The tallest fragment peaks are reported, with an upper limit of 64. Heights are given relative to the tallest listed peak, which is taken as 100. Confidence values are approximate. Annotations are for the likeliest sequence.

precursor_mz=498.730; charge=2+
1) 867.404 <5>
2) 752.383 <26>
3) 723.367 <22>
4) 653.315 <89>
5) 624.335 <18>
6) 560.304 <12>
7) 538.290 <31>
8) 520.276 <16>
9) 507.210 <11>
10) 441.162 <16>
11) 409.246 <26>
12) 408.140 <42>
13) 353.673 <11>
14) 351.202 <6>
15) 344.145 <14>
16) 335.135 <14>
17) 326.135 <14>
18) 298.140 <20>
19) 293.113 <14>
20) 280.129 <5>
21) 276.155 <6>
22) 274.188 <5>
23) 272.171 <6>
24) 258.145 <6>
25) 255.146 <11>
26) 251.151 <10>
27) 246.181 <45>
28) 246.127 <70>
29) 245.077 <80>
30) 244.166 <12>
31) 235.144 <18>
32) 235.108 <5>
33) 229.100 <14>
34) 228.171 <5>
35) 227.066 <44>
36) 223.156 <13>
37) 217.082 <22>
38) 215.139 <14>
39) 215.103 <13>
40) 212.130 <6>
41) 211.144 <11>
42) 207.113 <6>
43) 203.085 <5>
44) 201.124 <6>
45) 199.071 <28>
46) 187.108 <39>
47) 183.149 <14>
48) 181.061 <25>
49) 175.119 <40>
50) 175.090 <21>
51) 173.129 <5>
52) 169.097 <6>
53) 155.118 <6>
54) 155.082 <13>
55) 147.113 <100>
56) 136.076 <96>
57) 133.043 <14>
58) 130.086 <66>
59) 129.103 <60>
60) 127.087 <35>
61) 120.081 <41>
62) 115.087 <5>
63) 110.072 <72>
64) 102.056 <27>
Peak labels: 102.056 a1 | 129.103 y1-H2O | 130.086 y1-NH3 | 136.076 imm Y | 147.113 y1 | 187.108 int DV-CO | 215.103 int DV | 217.082 a2 | 227.066 b2-H2O | 228.171 y2-H2O | 245.077 b2 | 246.181 y2 | 293.113 int EY | 326.135 b3-H2O | 344.145 b3 | 408.140 int DEY | 409.246 y3 | 441.162 b4-H2O | 507.210 int VDEY | 520.276 y4-H2O | 538.290 y4 | 653.315 y5 | 752.383 y6 | 867.404 y7
Possible identities:
1. EDVDEYVK - near certain, 99%
Formula: C43H65N9O18
Matched intensity: 58%
Taxon: Homo sapiens
Residues whose order the peaks leave open: none

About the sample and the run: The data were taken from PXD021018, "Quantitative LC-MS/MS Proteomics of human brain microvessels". The sample analysed here came from Homo sapiens. Experimental condition: material: brain microvessels; extract: tryptic peptides (FASP). Digestion of the proteins employed trypsin. Run on Q Exactive HF, fragmented with HCD.